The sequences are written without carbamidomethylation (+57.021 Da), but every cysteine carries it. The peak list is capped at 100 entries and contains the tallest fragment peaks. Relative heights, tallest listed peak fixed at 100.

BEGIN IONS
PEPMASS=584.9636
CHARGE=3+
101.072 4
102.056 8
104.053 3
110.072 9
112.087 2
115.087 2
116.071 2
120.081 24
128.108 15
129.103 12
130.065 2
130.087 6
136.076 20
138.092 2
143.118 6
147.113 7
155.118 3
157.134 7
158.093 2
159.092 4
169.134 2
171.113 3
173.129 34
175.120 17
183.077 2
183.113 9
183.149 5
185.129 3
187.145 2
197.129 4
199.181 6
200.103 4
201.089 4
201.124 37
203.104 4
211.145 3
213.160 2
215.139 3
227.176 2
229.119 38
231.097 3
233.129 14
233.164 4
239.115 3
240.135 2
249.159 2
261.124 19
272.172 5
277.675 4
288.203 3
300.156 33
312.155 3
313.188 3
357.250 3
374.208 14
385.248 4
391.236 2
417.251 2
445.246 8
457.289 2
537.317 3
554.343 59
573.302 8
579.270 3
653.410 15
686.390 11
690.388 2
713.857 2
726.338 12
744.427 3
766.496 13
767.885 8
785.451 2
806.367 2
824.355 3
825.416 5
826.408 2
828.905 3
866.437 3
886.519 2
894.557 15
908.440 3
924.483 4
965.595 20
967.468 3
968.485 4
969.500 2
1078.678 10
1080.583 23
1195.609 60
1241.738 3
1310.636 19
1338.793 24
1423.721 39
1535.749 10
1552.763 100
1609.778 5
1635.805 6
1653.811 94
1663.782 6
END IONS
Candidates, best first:
- VTELDDRVVFCMLR - 0.99
Calculated monoisotopic mass: 1751.8699 Da | Mass error: -0.5 ppm | Bonds covered: 12 of 13 | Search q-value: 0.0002 | Neutral mass: 1751.869 Da
Peak annotations: 1552.763 (y12+), 1653.811 (y13+), 1195.609 (y9+), 1423.721 (y11+), 229.119 (internal LD), 201.124 (b2+), 173.129 (a2+), 120.081 (imm. F), 1080.583 (y8+), 1310.636 (y10+), 175.120 (y1+), 726.338 (y5+), 1535.749 (y12-NH3+), 183.113 (b2-H2O+), 102.056 (imm. E), 767.885 (y12-H2O++), 1635.805 (y13-H2O+), 825.416 (y6+), 924.483 (y7+), 203.104 (internal TE-CO), 579.270 (y4+), 231.097 (internal TE), 312.155 (b3-H2O+), 288.203 (y2+), 104.053 (imm. M), 158.093 (y1-NH3+), 112.087 (imm. R-NH3)

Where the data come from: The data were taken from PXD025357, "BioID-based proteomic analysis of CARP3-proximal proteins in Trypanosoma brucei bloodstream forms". Sample species: Trypanosoma brucei. Conditions of this sample: material: cells; time: bloodstream form. Digestion of the proteins employed trypsin. The experiment used Q Exactive as its mass spectrometer. Fragment m/z values are singly charged equivalents where a charge could be assigned, and as recorded otherwise.